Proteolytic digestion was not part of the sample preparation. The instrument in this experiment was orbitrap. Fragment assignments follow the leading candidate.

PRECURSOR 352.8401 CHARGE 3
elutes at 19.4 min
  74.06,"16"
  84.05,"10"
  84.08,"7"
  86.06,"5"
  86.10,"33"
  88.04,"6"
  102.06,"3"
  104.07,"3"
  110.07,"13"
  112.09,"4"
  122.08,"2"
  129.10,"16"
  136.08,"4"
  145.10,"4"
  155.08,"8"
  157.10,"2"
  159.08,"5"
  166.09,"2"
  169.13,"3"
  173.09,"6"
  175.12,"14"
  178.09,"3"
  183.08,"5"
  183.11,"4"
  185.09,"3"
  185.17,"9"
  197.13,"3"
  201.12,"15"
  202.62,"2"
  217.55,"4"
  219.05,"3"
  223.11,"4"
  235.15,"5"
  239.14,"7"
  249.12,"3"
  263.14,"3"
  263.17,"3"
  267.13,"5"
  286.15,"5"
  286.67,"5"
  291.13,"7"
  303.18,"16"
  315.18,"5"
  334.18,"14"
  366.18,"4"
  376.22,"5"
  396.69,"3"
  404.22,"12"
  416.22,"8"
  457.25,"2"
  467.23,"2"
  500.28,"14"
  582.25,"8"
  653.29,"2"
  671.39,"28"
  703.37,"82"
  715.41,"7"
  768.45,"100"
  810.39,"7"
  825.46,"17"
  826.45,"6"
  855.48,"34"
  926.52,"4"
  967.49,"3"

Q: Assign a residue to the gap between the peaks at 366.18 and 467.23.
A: That is a gap of 101.05, so it matches threonine (T) (residue mass 101.05).

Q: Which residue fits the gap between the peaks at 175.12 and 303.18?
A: The difference is 128.06, which corresponds to glutamine (Q), residue mass 128.06.

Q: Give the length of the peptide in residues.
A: 9 residues in total.

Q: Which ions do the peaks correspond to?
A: 74.06 (imm(T)) | 84.05 (imm(Q-NH3)) | 86.10 (imm(L/I)) | 88.04 (a1) | 110.07 (imm(H)) | 112.09 (imm(R-NH3)) | 175.12 (y1) | 201.12 (a2) | 202.62 (y3++) | 286.15 (y2-NH3) | 303.18 (y2) | 366.18 (b3) | 404.22 (y3) | 457.25 (y4-H2O) | 467.23 (b4) | 582.25 (b5) | 653.29 (b6) | 810.39 (y7-H2O)

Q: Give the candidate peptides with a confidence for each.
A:
1. DIHTDATQR | near certain

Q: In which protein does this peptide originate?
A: Protein APCDD1 (APCDD1, Q8J025), residues 234 to 242.